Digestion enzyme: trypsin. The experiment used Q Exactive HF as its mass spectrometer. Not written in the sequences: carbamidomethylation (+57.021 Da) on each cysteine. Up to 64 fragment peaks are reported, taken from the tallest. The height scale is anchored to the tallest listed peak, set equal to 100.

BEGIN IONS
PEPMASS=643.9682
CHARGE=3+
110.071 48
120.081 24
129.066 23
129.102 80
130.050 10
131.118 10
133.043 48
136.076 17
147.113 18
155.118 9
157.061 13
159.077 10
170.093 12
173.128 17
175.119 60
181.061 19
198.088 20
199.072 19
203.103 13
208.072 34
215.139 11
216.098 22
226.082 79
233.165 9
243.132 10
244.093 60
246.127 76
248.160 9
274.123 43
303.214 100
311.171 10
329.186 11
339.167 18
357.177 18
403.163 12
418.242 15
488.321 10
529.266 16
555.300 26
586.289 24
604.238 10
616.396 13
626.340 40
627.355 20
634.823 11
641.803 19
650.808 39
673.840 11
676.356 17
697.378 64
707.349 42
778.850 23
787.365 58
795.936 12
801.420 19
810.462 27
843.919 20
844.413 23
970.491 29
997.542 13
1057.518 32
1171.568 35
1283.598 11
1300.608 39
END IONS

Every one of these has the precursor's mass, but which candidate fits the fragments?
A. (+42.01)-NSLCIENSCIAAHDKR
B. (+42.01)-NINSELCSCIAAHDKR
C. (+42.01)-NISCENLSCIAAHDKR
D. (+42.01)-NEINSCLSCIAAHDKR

(A)

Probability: 90%
Ions assigned:
- 175.119: y1
- 303.214: y2
- 418.242: y3
- 555.300: y4
- 626.340: y5
- 697.378: y6
- 810.462: y7
- 970.491: y8
- 1057.518: y9
- 529.266: y9(2+)
- 1171.568: y10
- 586.289: y10(2+)
- 1300.608: y11
- 650.808: y11(2+)
- 707.349: y12(2+)
- 787.365: y13(2+)
- 157.061: b1
- 244.093: b2
- 357.177: b3
- 641.803: y11-H2O(2+)
- 778.850: y13-NH3(2+)
- 226.082: b2-H2O
- 339.167: b3-H2O
- 129.066: a1
- 216.098: a2
- 329.186: a3
- 246.127: int. LC-CO
- 274.123: int. LC
- 403.163: int. CIE
- 110.071: immonium H
- 133.043: immonium C(cam)